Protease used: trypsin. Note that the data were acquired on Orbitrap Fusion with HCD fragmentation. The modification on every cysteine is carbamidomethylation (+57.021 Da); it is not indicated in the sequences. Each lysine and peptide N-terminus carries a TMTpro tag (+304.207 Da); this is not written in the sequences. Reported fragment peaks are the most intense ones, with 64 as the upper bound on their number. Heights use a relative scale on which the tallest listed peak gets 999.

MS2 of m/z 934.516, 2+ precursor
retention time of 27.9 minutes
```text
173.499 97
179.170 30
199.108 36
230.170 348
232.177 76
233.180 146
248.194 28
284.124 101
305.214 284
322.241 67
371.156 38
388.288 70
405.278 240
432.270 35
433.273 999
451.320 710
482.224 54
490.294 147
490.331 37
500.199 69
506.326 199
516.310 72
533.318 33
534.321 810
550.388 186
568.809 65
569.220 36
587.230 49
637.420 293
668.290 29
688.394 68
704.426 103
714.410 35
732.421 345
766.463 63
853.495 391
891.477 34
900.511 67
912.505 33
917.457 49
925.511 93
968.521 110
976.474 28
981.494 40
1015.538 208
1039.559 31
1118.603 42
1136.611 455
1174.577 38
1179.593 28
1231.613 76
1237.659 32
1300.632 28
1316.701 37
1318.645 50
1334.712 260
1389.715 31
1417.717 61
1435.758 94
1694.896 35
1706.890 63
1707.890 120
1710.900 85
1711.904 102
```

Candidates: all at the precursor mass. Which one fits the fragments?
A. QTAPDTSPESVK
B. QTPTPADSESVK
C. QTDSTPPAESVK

Answer: B
Ion types: b and y; matched: 11 for A, 20 for B and 12 for C.

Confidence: 99%
Annotated peaks:
int. TP	199.108
int. PAD	284.124
cleaved tag	305.214
int. PADS	371.156
a1	405.278
b1	433.273
y1	451.320
int. PTPAD	482.224
int. PADSE	500.199
a2	506.326
b2-H2O	516.310
b2	534.321
y2	550.388
y8 2+	568.809
int. PADSES	587.230
y3	637.420
a4	704.426
b4-H2O	714.410
b4	732.421
y4	766.463
y5	853.495
b6	900.511
prec-H2O 2+	925.511
y6	968.521
b7	1015.538
y7	1039.559
y8-H2O	1118.603
y8	1136.611
b9	1231.613
y9	1237.659
b10-H2O	1300.632
y10-H2O	1316.701
b10	1318.645
y10	1334.712
a11	1389.715
b11	1417.717
y11	1435.758